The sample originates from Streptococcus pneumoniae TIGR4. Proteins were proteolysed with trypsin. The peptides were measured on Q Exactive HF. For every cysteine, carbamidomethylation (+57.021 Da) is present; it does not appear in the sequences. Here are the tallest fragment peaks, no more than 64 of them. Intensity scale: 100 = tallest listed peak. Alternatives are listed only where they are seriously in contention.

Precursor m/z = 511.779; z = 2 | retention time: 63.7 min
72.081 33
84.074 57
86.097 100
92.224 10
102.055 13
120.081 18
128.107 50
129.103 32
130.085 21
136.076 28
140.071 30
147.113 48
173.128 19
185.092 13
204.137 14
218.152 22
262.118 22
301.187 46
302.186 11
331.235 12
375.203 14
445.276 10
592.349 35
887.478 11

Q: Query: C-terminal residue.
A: Lysine, symbol K.

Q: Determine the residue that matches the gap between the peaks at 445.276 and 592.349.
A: For a gap of 147.073, the match is phenylalanine (F), with residue mass 147.068.

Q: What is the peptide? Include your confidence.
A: ETSIFNLAK (0.99)

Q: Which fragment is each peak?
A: 147.113: y1, 218.152: y2, 331.235: y3, 445.276: y4, 592.349: y5, 129.103: y1-H2O, 130.085: y1-NH3, 102.055: a1, 262.118: int. FN, 375.203: int. IFN, 86.097: imm. L/I, 120.081: imm. F

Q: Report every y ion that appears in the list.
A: y1, y2, y3, y4 and y5.